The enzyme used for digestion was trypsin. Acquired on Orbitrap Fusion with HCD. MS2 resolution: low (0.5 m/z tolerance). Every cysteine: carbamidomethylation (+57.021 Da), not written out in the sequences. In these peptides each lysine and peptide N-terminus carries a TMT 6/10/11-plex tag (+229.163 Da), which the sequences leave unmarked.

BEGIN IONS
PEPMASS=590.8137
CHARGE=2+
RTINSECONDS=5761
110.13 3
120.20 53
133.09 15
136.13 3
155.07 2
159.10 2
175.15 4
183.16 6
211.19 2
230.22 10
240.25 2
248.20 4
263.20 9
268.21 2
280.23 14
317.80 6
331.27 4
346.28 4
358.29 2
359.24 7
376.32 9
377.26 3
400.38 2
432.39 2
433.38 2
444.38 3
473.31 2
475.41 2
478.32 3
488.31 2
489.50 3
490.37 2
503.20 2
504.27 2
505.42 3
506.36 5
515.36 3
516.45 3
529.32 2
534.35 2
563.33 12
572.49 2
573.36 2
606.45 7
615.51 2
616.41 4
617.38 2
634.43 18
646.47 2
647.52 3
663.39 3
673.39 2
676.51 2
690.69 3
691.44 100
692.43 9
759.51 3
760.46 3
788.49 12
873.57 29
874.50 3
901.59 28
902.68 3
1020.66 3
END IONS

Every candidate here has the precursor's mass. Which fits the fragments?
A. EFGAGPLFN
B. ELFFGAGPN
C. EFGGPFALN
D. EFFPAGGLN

Select A (EFGAGPLFN). b and y ions matched in the spectrum: 10 for A, 4 for B, 4 for C and 3 for D.

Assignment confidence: 0.99
Peak identities:
- b5, 691.44
- Imm-F, 120.20
- a7, 873.57
- b7, 901.59
- b4, 634.43
- y1, 133.09
- y2, 280.23
- b6, 788.49
- b3, 563.33
- b5 M+1, 692.43
- y3-NH3, 376.32
- y2-NH3, 263.20
- b1, 359.24
- a4, 606.45
- b2, 506.36
- a1, 331.27
- b4-H2O, 616.41
- y3-NH3 M+1, 377.26
- a2, 478.32
- a8, 1020.66
- b7 M+1, 902.68
- b5-H2O, 673.39
- y4-NH3, 473.31
- y5-H2O, 529.32
- b2-H2O, 488.31